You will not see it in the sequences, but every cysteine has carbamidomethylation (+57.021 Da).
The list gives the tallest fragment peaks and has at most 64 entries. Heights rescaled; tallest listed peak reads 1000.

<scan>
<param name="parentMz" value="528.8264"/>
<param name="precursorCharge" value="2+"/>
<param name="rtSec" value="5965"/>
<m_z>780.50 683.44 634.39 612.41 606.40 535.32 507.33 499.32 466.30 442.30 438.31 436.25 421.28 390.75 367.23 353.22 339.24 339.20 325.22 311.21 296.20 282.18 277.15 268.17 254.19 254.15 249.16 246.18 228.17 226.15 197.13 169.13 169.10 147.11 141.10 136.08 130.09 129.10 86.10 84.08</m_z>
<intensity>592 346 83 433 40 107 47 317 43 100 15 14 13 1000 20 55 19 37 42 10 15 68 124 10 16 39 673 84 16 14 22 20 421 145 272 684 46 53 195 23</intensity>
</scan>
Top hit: YLPAIGPVVK
ID confidence: 0.99
Annotated peaks: 84.08 -> Imm-K-NH3, 86.10 -> Imm-L/I, 129.10 -> y1-H2O, 130.09 -> y1-NH3, 136.08 -> Imm-Y, 141.10 -> int. PA-CO, 147.11 -> y1, 169.10 -> int. PA, 169.13 -> int. PV-CO, 197.13 -> int. PV, 228.17 -> y2-H2O, 246.18 -> y2, 249.16 -> a2, 254.15 -> int. GPV, 268.17 -> int. IGP, 277.15 -> b2, 282.18 -> int. LPA, 296.20 -> int. PVV, 339.20 -> int. PAIG, 353.22 -> int. GPVV, 367.23 -> int. IGPV, 390.75 -> y8++, 436.25 -> int. PAIGP, 442.30 -> y4, 499.32 -> y5, 535.32 -> int. PAIGPV, 612.41 -> y6, 683.44 -> y7, 780.50 -> y8

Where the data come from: Cleavage enzyme: trypsin. The peptides were measured on Q Exactive.